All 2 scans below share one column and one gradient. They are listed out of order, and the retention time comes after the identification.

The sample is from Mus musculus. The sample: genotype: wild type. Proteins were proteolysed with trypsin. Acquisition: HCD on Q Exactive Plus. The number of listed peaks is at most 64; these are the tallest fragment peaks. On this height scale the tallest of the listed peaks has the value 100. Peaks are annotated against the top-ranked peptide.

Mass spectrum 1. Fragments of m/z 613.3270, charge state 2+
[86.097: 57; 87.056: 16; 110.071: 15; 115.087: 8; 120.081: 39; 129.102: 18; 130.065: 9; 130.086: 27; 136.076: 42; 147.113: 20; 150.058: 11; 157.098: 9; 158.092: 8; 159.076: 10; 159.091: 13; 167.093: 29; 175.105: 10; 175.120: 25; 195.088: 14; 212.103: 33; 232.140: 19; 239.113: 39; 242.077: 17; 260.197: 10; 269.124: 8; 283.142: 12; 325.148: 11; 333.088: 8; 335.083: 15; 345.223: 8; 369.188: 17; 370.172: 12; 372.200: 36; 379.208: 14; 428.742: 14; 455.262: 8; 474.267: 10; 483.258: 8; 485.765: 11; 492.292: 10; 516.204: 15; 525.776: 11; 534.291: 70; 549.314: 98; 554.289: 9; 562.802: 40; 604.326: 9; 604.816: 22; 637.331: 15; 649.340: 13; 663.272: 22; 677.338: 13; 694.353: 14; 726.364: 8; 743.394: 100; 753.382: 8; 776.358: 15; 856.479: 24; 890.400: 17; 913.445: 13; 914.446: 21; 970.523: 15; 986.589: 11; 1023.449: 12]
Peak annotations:
* 175.12 = y1 +R
* 232.14 = y2 +G
* 379.21 = y3 +F
* 492.29 = y4 +L
* 549.31 = y5 +G
* 743.39 = y6 +H(+57.02)
* 372.20 = y6++
* 856.48 = y7 +L
* 428.74 = y7++
* 970.52 = y8 +N
* 485.77 = y8++
* 534.29 = y9++ +P
* 562.80 = y10++ +G
* 159.08 = b2 +TG
* 370.17 = b4 +PN
* 483.26 = b5 +L
* 677.34 = b6 +H(+57.02)
* 158.09 = y1-NH3
* 726.36 = y6-NH3
* 525.78 = y9-NH3++
* 554.29 = y10-NH3++
* 455.26 = a5
* 649.34 = a6
* 604.33 = prec-H2O++
* 604.82 = prec-NH3++
* 212.10 = int. PN
* 269.12 = int. GPN
* 86.10 = immonium L/I
* 87.06 = immonium N
* 110.07 = immonium H
* 120.08 = immonium F
Ranked matches:
1) TGPNLH(+57.02)GLFGR [probable]
tR = 85.4 min

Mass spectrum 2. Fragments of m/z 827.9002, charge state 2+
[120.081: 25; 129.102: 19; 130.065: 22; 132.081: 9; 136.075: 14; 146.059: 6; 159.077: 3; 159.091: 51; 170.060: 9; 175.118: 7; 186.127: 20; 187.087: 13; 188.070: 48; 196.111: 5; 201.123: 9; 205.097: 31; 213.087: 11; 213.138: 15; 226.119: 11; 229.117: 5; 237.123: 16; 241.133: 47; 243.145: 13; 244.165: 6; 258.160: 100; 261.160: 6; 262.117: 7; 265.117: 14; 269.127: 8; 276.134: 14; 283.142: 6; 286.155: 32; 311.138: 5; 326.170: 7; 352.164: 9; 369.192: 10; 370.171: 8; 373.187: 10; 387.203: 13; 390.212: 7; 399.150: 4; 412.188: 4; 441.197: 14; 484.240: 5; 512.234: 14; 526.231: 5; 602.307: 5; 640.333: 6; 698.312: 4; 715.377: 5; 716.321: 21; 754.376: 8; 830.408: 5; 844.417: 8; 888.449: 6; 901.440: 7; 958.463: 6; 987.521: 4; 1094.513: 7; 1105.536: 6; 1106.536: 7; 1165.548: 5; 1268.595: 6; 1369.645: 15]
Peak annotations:
* 205.10 = y1 +W
* 276.13 = y2 +A
* 716.32 = y6
* 844.42 = y7 +K
* 958.46 = y8 +N
* 1105.54 = y9 +F
* 1268.60 = y10 +Y
* 1369.65 = y11 +T
* 286.16 = b2 +WV
* 387.20 = b3 +T
* 187.09 = y1-H2O
* 698.31 = y6-H2O
* 369.19 = b3-H2O
* 258.16 = a2
* 201.12 = int. VT
* 213.09 = int. PD
* 229.12 = int. DI
* 237.12 = int. TY-CO
* 243.15 = int. NK
* 262.12 = int. FN
* 265.12 = int. TY
* 283.14 = int. YF-CO
* 311.14 = int. YF
* 326.17 = int. PDI
* 390.21 = int. FNK
* 412.19 = int. TYF
* 441.20 = int. PDID
* 512.23 = int. PDIDA
* 526.23 = int. TYFN
* 120.08 = immonium F
* 136.08 = immonium Y
* 159.09 = immonium W
* 1106.54 = y9 iso1
Ranked matches:
1) WVTYFNKPDIDAW [secure]
tR = 143.4 min